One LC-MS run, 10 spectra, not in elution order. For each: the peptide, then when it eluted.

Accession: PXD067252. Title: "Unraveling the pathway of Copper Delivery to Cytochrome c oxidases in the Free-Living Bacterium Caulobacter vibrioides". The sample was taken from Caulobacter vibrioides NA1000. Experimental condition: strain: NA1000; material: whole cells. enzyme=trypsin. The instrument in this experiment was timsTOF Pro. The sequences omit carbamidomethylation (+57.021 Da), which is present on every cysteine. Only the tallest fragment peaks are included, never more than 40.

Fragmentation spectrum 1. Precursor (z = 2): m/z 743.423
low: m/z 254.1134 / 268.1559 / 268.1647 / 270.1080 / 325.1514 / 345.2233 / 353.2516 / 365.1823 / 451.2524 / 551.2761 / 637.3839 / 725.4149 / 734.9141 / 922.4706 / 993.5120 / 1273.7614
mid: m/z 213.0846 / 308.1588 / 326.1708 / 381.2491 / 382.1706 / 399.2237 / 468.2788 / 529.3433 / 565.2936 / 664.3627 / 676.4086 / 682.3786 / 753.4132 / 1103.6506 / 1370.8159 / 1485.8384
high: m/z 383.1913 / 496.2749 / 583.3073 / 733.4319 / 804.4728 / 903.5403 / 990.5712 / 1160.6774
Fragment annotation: y3 +AVR 345.2233 | y5 +LA 529.3433 | y6 +F 676.4086 | y7 +G 733.4319 | y8 +A 804.4728 | y9 +V 903.5403 | y10 +S 990.5712 | y11 +L 1103.6506 | y12 +G 1160.6774 | y13 +L 1273.7614 | y13^2 637.3839 | y14 +P 1370.8159 | b2 +DP 213.0846 | b3 +L 326.1708 | b4 +G 383.1913 | b5 +L 496.2749 | b6 +S 583.3073 | b7 +V 682.3786 | b8 +A 753.4132 | b3-H2O 308.1588 | b4-H2O 365.1823 | b6-H2O 565.2936 | b7-H2O 664.3627 | a5 468.2788 | a8 725.4149 | precursor-NH3^2 734.9141 | precursor 1485.8384 | internal-PLG 268.1647 | internal-PLGL 381.2491
Suggested sequence: DPLGLSVAGFLAAVR 99%
RT: 45.8 min

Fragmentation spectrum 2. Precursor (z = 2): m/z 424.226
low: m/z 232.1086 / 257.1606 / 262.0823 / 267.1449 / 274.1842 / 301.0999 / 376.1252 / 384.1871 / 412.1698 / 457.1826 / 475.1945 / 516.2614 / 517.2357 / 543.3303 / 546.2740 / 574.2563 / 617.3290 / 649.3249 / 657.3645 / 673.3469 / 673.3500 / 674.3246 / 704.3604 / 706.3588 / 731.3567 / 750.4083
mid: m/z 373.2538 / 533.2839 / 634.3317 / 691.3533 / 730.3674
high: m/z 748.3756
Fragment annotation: y2 +VR 274.1842 | y3 +V 373.2538 | y4 +C 533.2839 | y4^2 267.1449 | y5 +T 634.3317 | y6 +G 691.3533 | y7 +G 748.3756 | b5 475.1945 | b6 +V 574.2563 | y2-NH3 257.1606 | y4-NH3 516.2614 | y6-H2O 673.3469 | y6-NH3 674.3246 | y7-H2O 730.3674 | y7-NH3 731.3567 | b5-H2O 457.1826 | internal-TC 262.0823 | internal-GGTC 376.1252
Suggested sequence: VGGTCVVR 99%
RT: 16.4 min

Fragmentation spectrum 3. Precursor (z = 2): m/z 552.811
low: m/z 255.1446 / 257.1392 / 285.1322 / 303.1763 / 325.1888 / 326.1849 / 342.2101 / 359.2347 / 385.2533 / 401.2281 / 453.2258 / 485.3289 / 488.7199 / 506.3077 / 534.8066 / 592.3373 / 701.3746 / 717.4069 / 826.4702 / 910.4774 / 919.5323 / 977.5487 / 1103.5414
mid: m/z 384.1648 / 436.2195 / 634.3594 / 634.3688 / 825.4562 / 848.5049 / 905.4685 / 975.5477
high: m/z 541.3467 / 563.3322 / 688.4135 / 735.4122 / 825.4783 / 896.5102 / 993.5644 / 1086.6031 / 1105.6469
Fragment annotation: y3 +ALR 359.2347 | y4 +F 506.3077 | y5 +G 563.3322 | y6 +A 634.3688 | y7 +T 735.4122 | y8 +L 848.5049 | y9 +A 919.5323 | y3-NH3 342.2101 | y7-H2O 717.4069
Suggested sequence: QGALTAGFALR 99%
RT: 35.6 min

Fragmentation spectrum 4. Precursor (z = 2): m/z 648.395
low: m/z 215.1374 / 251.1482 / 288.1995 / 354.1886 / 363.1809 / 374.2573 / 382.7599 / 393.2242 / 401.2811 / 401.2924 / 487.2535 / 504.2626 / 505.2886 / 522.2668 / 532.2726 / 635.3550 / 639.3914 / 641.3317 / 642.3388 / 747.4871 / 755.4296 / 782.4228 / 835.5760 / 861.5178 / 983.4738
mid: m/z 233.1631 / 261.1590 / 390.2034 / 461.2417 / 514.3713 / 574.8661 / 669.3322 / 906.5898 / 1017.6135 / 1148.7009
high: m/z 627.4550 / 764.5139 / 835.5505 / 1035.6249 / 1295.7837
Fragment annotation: y2 +LR 288.1995 | y3 +L 401.2924 | y4 +L 514.3713 | y5 +L 627.4550 | y6 +H 764.5139 | y6^2 382.7599 | y7 +A 835.5505 | y8 +A 906.5898 | y9 +E 1035.6249 | y10 +L 1148.7009 | y10^2 574.8661 | b2 +FL 261.1590 | b3 +E 390.2034 | b4 +A 461.2417 | b5 +A 532.2726 | b6 +H 669.3322 | b7 +L 782.4228 | y6-NH3 747.4871 | y9-H2O 1017.6135 | a2 233.1631 | precursor-H2O^2 639.3914 | precursor 1295.7837 | internal-HL 251.1482 | internal-AAHL 393.2242
Suggested sequence: FLEAAHLLLLR 99%
RT: 42.1 min

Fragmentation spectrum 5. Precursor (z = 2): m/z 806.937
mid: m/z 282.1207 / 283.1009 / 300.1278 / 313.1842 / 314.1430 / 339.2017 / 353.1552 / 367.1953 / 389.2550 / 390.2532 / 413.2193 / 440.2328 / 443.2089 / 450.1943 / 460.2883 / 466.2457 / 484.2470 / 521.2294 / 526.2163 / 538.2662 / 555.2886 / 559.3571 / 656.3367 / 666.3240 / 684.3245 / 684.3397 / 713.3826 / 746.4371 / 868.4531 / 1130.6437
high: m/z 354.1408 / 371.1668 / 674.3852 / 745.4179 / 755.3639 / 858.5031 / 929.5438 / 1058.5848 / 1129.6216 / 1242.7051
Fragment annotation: y3 +TLR 389.2550 | y4 +A 460.2883 | y5 +V 559.3571 | y6 +D 674.3852 | y7 +A 745.4179 | y8 +I 858.5031 | y9 +A 929.5438 | y10 +E 1058.5848 | y11 +A 1129.6216 | y12 +L 1242.7051 | b3 +GNQ 300.1278 | b4 +A 371.1668 | b5 +L 484.2470 | b6 +A 555.2886 | b7 +E 684.3245 | b8 +A 755.3639 | b9 +I 868.4531 | b3-H2O 282.1207 | b3-NH3 283.1009 | b4-H2O 353.1552 | b4-NH3 354.1408 | b5-H2O 466.2457 | b6-NH3 538.2662 | b7-H2O 666.3240 | a7 656.3367 | internal-QAL 313.1842
Suggested sequence: GNQALAEAIADVATLR 99%
RT: 45.0 min

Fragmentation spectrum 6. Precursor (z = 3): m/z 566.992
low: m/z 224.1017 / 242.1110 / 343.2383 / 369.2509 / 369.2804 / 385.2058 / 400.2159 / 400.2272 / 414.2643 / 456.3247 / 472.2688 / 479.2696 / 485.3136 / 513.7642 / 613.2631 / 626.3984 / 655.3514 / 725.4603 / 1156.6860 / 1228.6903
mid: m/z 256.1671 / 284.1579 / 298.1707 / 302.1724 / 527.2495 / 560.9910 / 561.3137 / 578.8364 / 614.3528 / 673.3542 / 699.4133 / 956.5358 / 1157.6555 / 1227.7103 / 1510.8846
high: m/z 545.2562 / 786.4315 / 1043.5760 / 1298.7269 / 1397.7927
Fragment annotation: y5 545.2562 | y6 +K 673.3542 | y7 +L 786.4315 | y9 +GL 956.5358 | y10 +S 1043.5760 | y11^2 +L 578.8364 | y12 +A 1227.7103 | y12^2 614.3528 | y13 +A 1298.7269 | y14 +V 1397.7927 | y14^2 699.4133 | y15 +L 1510.8846 | b3 +STL 302.1724 | b5 +VA 472.2688 | b13^2 626.3984 | y5-H2O 527.2495 | y6-H2O 655.3514 | y7-NH3^2 385.2058 | b3-H2O 284.1579 | precursor-H2O^3 560.9910 | precursor-NH3^3 561.3137 | internal-AAL 256.1671
Suggested sequence: STLVAALSGLLKPDEGK 99%
RT: 44.6 min

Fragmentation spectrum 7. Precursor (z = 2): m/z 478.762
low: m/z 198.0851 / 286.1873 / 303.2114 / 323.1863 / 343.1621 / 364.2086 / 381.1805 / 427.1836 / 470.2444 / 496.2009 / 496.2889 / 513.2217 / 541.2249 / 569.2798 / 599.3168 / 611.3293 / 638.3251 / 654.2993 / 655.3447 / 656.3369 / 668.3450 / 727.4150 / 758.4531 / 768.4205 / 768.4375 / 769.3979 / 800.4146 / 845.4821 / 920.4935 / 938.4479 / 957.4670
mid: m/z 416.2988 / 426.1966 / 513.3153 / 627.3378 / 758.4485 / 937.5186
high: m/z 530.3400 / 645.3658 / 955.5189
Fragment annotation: y2 +KR 303.2114 | y3 +L 416.2988 | y4 +N 530.3400 | y5 +D 645.3658 | y5^2 323.1863 | y6 +L 758.4531 | y7 +S 845.4821 | b4 427.1836 | b5 +N 541.2249 | b6 +L 654.2993 | y2-NH3 286.1873 | y4-NH3 513.3153 | precursor-NH3^2 470.2444 | internal-LDN 343.1621
Suggested sequence: (-17.03)-QSLDNLKR 99%
RT: 16.5 min

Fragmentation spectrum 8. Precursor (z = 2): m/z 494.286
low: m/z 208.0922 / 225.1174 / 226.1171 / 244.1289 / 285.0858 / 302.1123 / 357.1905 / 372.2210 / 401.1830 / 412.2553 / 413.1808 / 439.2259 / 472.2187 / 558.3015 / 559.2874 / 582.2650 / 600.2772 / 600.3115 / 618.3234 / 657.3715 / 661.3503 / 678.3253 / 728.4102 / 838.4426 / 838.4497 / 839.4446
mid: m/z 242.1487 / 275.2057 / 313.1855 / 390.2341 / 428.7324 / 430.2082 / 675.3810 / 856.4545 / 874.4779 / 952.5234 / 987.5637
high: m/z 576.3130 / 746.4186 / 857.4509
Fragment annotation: y2 +KK 275.2057 | y3 +D 390.2341 | y4 +W 576.3130 | y5 +V 675.3810 | y6 +A 746.4186 | y7 +Q 874.4779 | b2 +LQ 242.1487 | b3 +A 313.1855 | b4 +V 412.2553 | y3-H2O 372.2210 | y4-H2O 558.3015 | y4-NH3 559.2874 | y5-H2O 657.3715 | y6-H2O 728.4102 | y7-NH3 857.4509 | y7-H2O^2 428.7324 | precursor 987.5637 | internal-DK 244.1289 | internal-WD 302.1123 | internal-AVW 357.1905 | internal-VWD 401.1830 | internal-WDK 430.2082 | internal-AVWD 472.2187
Suggested sequence: LQAVWDKK 99%
RT: 22.5 min

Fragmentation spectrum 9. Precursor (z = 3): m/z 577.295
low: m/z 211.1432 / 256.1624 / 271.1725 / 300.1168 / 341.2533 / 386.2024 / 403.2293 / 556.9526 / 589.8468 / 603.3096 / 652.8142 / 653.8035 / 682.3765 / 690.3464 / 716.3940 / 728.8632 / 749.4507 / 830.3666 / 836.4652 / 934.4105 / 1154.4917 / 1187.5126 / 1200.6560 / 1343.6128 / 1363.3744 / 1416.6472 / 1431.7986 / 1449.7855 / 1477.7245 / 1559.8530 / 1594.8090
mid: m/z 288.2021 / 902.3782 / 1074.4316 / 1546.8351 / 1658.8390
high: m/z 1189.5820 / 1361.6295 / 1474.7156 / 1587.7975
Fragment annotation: y2 +IR 288.2021 | y3 +D 403.2293 | y5 +AE 603.3096 | y6 +S 690.3464 | y8 +DE 934.4105 | y10 +VR 1189.5820 | y11^2 +D 652.8142 | y12 +G 1361.6295 | y13 +L 1474.7156 | y14 +L 1587.7975 | y15 +A 1658.8390 | b3 +AAL 256.1624 | y3-NH3 386.2024 | y12-H2O 1343.6128 | y13-H2O^2 728.8632
Suggested sequence: AALLGDVRDESAEDIR 99%
RT: 31.4 min

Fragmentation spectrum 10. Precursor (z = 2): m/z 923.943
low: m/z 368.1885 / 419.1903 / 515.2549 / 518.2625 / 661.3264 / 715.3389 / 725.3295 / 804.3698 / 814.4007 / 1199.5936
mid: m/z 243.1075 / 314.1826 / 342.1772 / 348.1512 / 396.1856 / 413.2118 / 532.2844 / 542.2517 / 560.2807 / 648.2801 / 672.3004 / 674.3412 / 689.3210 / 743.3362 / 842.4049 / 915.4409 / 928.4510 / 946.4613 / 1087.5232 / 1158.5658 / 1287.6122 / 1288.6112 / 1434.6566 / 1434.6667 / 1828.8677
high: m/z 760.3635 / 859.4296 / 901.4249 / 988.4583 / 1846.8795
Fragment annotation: y6 648.2801 | y8 +GV 804.3698 | y9 +P 901.4249 | y10 +S 988.4583 | y11 +V 1087.5232 | y12 +A 1158.5658 | y13 +E 1287.6122 | y14 +F 1434.6667 | b3 +NAG 243.1075 | b4 +V 342.1772 | b5 +A 413.2118 | b6 +F 560.2807 | b7 +E 689.3210 | b8 +A 760.3635 | b9 +V 859.4296 | b10 +S 946.4613 | b13 +PGV 1199.5936 | b5-NH3 396.1856 | b7-NH3 672.3004 | b8-NH3 743.3362 | b9-NH3 842.4049 | b10-H2O 928.4510 | a4 314.1826 | a6 532.2844 | a7 661.3264 | precursor-NH3^2 915.4409 | precursor 1846.8795 | internal-AFE 348.1512 | internal-AFEA 419.1903
Suggested sequence: NAGVAFEAVSPGVDEDAAK 99%
RT: 34.0 min